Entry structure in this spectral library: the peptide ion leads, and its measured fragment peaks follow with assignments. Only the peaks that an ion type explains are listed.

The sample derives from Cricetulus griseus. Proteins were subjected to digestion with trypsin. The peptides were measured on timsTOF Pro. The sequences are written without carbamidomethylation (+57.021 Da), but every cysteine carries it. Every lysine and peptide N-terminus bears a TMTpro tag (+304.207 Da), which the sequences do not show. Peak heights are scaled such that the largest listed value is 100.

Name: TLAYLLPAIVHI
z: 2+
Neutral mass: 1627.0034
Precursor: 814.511
ProductMz|Rel. Int. %|annotation
110.072|100|immonium H
136.077|48|immonium Y
211.144|3|LP internal
237.135|6|VH internal
269.160|16|y(2)
282.181|4|LPA internal
350.219|3|y(3)-H2O
368.227|8|y(3)
381.251|6|PAIV internal
406.264|4|b(1)
481.308|3|y(4)
590.383|22|b(3)
649.402|13|y(6)
725.455|4|a(4)
753.445|55|b(4)
762.483|6|y(7)
866.530|84|b(5)
979.613|100|b(6)
1076.661|10|b(7)
1147.711|22|b(8)
1260.786|9|b(9)
1496.917|7|b(11)
1628.011|78|prec
END
Assignment confidence: 0.99

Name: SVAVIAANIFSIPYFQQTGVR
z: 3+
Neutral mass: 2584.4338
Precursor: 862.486
ProductMz|Rel. Int. %|annotation
120.082|39|immonium F
136.076|19|immonium Y
175.119|15|y(1)
370.209|3|IAAN internal
491.320|3|b(2)
536.251|4|PYFQ internal
548.291|2|y(9)^2
562.350|30|b(3)
661.418|84|b(4)
664.313|2|PYFQQ internal
688.381|5|y(6)
765.354|4|PYFQQT internal
774.504|64|b(5)
817.428|2|y(7)-H2O
835.443|9|y(7)
845.542|43|b(6)
916.577|42|b(7)
998.506|5|y(8)
1030.617|28|b(8)
1078.540|6|y(9)-NH3
1095.558|100|y(9)
1143.698|24|b(9)
1208.647|3|y(10)
1295.673|9|y(11)
1359.779|2|b(11)-H2O
1360.772|5|b(11)-NH3
1442.742|4|y(12)
END
Assignment confidence: 0.99

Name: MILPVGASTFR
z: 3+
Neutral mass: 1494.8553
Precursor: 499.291
ProductMz|Rel. Int. %|annotation
120.082|100|immonium F
305.163|8|y(2)-NH3
305.212|17|cleaved tag
408.261|29|a(1)
436.253|97|b(1)
510.263|4|y(4)
521.341|20|a(2)
549.337|73|b(2)
581.307|5|y(5)
621.304|12|y(6)-NH3
634.424|2|a(3)
638.325|68|y(6)
662.421|30|b(3)
737.391|45|y(7)
817.409|2|y(8)-NH3
834.447|21|y(8)
END
Assignment confidence: 0.99

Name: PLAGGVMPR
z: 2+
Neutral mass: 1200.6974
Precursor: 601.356
ProductMz|Rel. Int. %|annotation
112.088|9|immonium R-NH3
255.149|100|y(2)-NH3
272.173|3|y(2)
305.213|2|cleaved tag
374.270|2|a(1)
386.192|2|y(3)-NH3
515.350|5|b(2)
586.396|2|b(3)
616.323|5|y(6)
687.363|8|y(7)
700.429|22|b(5)
799.502|6|b(6)
800.448|7|y(8)
930.529|2|b(7)
END
Assignment confidence: 0.99